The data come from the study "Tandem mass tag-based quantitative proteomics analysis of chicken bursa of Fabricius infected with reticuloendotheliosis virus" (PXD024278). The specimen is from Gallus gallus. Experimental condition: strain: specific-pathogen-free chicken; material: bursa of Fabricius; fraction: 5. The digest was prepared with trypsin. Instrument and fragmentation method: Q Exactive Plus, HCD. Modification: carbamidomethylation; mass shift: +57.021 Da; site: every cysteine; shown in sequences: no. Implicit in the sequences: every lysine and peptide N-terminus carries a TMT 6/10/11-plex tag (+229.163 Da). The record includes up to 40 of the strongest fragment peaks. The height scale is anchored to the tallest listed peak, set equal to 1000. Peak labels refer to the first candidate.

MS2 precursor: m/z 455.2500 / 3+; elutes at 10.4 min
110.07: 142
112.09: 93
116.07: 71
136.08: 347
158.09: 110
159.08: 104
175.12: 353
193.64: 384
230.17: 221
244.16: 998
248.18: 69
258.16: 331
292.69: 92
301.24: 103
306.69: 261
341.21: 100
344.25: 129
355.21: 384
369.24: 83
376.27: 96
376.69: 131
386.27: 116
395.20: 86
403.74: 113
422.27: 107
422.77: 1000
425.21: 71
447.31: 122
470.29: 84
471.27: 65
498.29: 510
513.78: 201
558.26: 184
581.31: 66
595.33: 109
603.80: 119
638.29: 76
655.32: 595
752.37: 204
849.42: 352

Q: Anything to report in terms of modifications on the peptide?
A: No.

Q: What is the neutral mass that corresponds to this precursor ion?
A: In daltons, 1362.728, from (m/z − 1.00728) × 3.

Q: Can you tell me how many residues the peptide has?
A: 9 amino acid residues.

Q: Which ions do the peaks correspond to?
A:
y1 +R 175.12
y3 +GY 395.20
y4 +Y 558.26
y5 +P 655.32
y6 +P 752.37
y6 2+ 376.69
y7 +P 849.42
y7 2+ 425.21
b1 +R 386.27
b1 2+ 193.64
b2 2+ +E 258.16
b3 2+ +P 306.69
b4 2+ +P 355.21
b5 2+ +P 403.74
b7 2+ +YG 513.78
y1-NH3 158.09
y5-NH3 638.29
b2-NH3 498.29
R-NH3 immonium 112.09
Y immonium 136.08
intact tag 230.17

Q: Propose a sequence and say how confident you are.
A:
1) REPPPYGYR	0.99

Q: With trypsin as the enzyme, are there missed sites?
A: 1 (after R1).

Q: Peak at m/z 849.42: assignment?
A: The peak at m/z 849.42 comes from y7, that is, the last 7 residues (PPPYGYR), charge 1+.

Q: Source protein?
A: SNW domain-containing protein 1 (SNW1, A0A8V0XNZ1), residues 39 to 47.

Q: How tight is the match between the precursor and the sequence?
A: Since the calculated m/z is 455.2489, the error works out to +2.5 ppm.